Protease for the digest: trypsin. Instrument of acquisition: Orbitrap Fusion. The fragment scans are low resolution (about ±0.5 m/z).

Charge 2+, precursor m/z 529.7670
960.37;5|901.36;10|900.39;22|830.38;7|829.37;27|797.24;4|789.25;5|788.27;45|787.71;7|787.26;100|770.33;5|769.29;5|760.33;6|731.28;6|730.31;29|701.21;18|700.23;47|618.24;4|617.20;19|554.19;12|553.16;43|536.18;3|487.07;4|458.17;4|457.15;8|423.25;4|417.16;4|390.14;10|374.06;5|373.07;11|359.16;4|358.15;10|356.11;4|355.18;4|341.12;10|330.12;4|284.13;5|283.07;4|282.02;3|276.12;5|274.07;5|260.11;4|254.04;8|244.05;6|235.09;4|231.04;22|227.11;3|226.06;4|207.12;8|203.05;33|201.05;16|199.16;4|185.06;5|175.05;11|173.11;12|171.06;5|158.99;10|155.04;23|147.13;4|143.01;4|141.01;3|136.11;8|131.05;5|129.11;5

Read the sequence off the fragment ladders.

The precursor at m/z 529.7670 with charge 2+ has a neutral mass of 1057.519 Da.

y ladder, read from the C-terminal end, beginning with water plus a proton (19.018):
y1 175.05: +156.03 = R
y2 276.12: +101.07 = T
y3 390.14: +114.02 = N
y4 553.16: +163.02 = Y
y5 700.23: +147.07 = F
y6 787.26: +87.03 = S
y7 900.39: +113.13 = L/I
Step from the final y ion to the whole peptide (MH+): 158.14 = possibly A + S, or G + T (order not shown)

b ladder as read from the N-terminus, with a proton (1.007) as the base:
b2 158.99: +157.98 = possibly A + S, or G + T (order not shown)
b4 359.16: +200.17 = possibly A + E, or L/I + S, or T + V (order not shown)

Putting the steps together: [157.98]LSFYNTR. This is not a full sequence. Each L may be isoleucine.

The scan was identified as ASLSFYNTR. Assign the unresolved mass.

157.98 = AS (calculated 158.069)
Its calculated mass is 1057.519 Da, and the precursor gives 1057.519.

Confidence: 99%
Ion assignments:
131.05,a2
136.11,imm. Y
141.01,b2-H2O
158.99,b2
175.05,y1
244.05,a3
254.04,b3-H2O
276.12,y2
341.12,b4-H2O
359.16,b4
373.07,y3-NH3
390.14,y3
536.18,y4-NH3
553.16,y4
554.19,y4 isotope
700.23,y5
701.21,y5 isotope
769.29,y6-H2O
770.33,y6-NH3
787.26,y6
900.39,y7
901.36,y7 isotope